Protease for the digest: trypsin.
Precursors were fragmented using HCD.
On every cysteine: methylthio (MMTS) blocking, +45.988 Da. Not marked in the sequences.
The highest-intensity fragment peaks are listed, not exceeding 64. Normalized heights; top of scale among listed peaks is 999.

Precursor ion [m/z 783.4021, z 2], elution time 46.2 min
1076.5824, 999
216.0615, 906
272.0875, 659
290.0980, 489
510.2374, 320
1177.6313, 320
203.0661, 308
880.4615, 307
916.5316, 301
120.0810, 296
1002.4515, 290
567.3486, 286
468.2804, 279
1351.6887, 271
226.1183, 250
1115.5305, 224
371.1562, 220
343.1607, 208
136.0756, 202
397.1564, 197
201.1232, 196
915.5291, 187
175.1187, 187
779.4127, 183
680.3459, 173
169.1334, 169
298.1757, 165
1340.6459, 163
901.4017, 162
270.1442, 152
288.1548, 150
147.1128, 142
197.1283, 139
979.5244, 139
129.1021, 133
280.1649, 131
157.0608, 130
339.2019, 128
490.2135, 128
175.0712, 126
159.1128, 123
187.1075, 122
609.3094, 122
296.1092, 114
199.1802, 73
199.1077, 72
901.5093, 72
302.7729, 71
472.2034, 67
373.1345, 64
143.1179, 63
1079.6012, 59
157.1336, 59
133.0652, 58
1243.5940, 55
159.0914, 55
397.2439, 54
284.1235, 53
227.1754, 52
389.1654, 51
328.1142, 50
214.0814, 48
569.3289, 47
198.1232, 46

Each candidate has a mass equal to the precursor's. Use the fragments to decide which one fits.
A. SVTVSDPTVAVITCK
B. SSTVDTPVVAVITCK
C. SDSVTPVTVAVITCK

Candidate C, SDSVTPVTVAVITCK. Ion types: b and y; matched: 10 for A, 10 for B and 15 for C.

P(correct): 99%
Peak identities:
129.10,y1-H2O
147.11,y1
159.11,SV-CO internal
169.13,PV-CO internal
175.07,a2
187.11,SV internal
197.13,PV internal
199.11,TP internal
201.12,VT internal
203.07,b2
270.14,SVT-H2O internal
272.09,b3-H2O
280.16,VTP-H2O internal
288.15,SVT internal
290.10,b3
296.11,y2
298.18,VTP internal
371.16,b4-H2O
389.17,b4
397.16,y3
397.24,VTPV internal
468.28,PVTVA internal
472.20,b5-H2O
490.21,b5
510.24,y4
567.35,PVTVAV internal
609.31,y5
680.35,y6
779.41,y7
880.46,y8
979.52,y9
1076.58,y10
1177.63,y11